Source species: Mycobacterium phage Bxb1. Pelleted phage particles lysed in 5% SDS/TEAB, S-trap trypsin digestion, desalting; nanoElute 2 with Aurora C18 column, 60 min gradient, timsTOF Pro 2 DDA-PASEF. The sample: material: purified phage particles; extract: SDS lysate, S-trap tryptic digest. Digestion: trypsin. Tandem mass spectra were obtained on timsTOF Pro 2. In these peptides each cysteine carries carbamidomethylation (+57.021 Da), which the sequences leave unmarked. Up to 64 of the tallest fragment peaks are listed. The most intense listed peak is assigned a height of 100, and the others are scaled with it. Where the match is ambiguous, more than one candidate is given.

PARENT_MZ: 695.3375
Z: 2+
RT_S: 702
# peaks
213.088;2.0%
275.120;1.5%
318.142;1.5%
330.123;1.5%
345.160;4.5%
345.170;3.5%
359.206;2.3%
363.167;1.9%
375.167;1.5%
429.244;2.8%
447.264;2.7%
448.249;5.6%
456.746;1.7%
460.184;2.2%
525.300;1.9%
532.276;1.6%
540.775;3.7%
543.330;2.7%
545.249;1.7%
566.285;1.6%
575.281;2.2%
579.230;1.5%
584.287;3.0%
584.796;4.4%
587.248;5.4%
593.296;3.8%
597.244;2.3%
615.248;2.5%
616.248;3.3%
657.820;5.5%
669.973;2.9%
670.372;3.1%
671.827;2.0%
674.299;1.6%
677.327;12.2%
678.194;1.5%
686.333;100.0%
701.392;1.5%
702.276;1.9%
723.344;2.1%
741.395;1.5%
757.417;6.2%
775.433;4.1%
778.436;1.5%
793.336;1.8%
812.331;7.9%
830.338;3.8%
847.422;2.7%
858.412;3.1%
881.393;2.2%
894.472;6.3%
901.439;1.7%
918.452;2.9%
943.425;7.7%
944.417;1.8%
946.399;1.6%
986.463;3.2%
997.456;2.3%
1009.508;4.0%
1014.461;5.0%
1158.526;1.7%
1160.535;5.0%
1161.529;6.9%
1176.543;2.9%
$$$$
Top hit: GFSADHSQIAQTK - 0.99
Formula: C59H92N18O21
Monoisotopic mass: 1388.6684 Da
Precursor mass error: -5.7 ppm
Share of listed intensity explained: 63%
Bonds covered: 8 of 12
Organism: Mycobacterium phage
Neutral mass: 1388.660 Da
Order not fixed by the main ion series: G1-F2, S3-A4, Q11-K13
Peak assignments:
447.26,y4
775.43,y7
456.75,y8 2+
593.30,y11 2+
363.17,b4
615.25,b6
702.28,b7
830.34,b8
943.43,b9
1014.46,b10
429.24,y4-H2O
757.42,y7-H2O
894.47,y8-H2O
1009.51,y9-H2O
540.78,y10-H2O 2+
584.29,y11-H2O 2+
657.82,y12-H2O 2+
345.16,b4-H2O
460.18,b5-H2O
597.24,b6-H2O
812.33,b8-H2O
997.46,b10-NH3
986.46,a10
686.33,precursor-H2O 2+